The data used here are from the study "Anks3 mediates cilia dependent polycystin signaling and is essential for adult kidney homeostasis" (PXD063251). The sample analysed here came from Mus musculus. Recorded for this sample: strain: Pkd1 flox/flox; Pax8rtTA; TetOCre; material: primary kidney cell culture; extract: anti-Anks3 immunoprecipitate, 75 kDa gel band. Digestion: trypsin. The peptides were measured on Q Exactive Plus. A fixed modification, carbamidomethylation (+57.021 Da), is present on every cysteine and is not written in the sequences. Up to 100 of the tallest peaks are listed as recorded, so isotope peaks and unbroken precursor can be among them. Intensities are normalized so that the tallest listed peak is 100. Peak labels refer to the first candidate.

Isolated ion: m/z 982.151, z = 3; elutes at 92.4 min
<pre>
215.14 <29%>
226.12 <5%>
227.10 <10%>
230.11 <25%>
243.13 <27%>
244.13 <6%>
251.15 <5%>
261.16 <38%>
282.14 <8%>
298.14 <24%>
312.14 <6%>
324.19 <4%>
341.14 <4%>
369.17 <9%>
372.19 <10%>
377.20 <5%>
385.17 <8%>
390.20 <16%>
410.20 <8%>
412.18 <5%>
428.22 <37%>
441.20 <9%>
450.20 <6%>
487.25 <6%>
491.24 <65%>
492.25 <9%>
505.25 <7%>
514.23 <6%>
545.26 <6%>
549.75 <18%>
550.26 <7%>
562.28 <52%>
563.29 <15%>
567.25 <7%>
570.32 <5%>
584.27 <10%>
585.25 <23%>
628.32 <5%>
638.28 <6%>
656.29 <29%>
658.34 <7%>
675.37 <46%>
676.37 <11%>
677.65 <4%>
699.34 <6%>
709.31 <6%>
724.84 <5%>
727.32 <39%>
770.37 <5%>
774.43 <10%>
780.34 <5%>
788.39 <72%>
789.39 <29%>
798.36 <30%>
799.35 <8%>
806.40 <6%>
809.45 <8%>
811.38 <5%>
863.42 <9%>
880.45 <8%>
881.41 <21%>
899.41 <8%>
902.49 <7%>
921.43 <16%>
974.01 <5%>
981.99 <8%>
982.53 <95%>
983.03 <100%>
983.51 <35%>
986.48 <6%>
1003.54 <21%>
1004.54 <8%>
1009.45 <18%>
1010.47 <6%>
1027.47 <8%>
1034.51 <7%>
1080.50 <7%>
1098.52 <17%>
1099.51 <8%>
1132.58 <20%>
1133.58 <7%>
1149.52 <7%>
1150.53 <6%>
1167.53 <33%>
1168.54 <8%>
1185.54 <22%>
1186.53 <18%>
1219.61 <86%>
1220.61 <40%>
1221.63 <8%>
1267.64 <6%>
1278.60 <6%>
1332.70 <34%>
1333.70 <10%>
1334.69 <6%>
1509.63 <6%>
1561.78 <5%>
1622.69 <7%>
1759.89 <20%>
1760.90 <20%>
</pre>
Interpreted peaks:
261.16	y2
390.20	y3
491.24	y4
562.28	y5
675.37	y6
774.43	y7
902.49	y8
1003.54	y9
1132.58	y10
1219.61	y11
1332.70	y12
1759.89	y16
880.45	y16^2+
298.14	b3
369.17	b4
585.25	b6
656.29	b7
727.32	b8
798.36	b9
899.41	b10
1027.47	b11
1098.52	b12
1185.54	b13
244.13	y2-NH3
372.19	y3-H2O
545.26	y5-NH3
658.34	y6-NH3
567.25	b6-H2O
638.28	b7-H2O
709.31	b8-H2O
780.34	b9-H2O
881.41	b10-H2O
1009.45	b11-H2O
1080.50	b12-H2O
1167.53	b13-H2O
227.10	int. PE
230.11	int. TQ
385.17	int. PEAS
428.22	int. PTTQ
492.25	y4 isotope
676.37	y6 isotope
1004.54	y9 isotope
1133.58	y10 isotope
1186.53	b13 isotope
1220.61	y11 isotope
1333.70	y12 isotope
1334.69	y12 2nd isotope
1760.90	y16 isotope
Best candidate: APEASEAAATQASPTTQLSETQVLATENK
Probability correct: 0.99
Not ruled out: none found
Mods: none; Formula: C122H202N34O50; Intensity explained: 58%; Bonds covered: 21 of 28; From protein: Melanoma-associated antigen D1 (Maged2, Q9ER67); Protein positions: 72-100; Measured neutral mass: 2943.431 Da